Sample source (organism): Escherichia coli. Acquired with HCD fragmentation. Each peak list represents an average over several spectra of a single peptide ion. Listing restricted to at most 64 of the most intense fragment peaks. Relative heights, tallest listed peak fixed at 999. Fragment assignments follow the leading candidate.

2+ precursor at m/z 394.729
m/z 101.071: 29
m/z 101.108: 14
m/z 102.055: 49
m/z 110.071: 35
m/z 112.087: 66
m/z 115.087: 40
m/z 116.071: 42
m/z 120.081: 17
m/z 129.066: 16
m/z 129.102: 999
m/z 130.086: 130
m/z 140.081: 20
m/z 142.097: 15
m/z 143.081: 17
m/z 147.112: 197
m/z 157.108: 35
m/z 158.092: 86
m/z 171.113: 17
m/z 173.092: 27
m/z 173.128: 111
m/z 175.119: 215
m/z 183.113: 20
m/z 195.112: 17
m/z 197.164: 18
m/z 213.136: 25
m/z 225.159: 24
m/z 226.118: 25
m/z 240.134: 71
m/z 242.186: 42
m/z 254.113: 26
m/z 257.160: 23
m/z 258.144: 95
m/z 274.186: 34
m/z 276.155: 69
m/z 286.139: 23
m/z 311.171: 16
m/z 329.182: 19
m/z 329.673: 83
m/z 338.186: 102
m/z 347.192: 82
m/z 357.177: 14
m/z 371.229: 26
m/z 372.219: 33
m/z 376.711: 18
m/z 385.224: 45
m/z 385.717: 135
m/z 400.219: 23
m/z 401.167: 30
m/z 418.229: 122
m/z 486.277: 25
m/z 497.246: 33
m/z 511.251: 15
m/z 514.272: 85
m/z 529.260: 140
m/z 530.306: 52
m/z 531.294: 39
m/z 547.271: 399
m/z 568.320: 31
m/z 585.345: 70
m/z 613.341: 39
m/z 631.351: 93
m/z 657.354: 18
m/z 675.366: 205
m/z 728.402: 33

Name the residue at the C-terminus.
Lysine (K).

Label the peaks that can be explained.
147.112 y(1), 276.155 y(2), 347.192 y(3), 418.229 y(4), 547.271 y(5), 675.366 y(6), 338.186 y(6)(2+), 242.186 b(2), 371.229 b(3), 129.102 y(1)-H2O, 130.086 y(1)-NH3, 258.144 y(2)-H2O, 329.182 y(3)-H2O, 400.219 y(4)-H2O, 529.260 y(5)-H2O, 657.354 y(6)-H2O, 329.673 y(6)-NH3(2+), 225.159 b(2)-NH3, 115.087 internal-AA-CO, 143.081 internal-AA, 401.167 internal-EAAE, 101.108 K immonium, 102.055 E immonium

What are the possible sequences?
LKEAAEK (confident, 99%)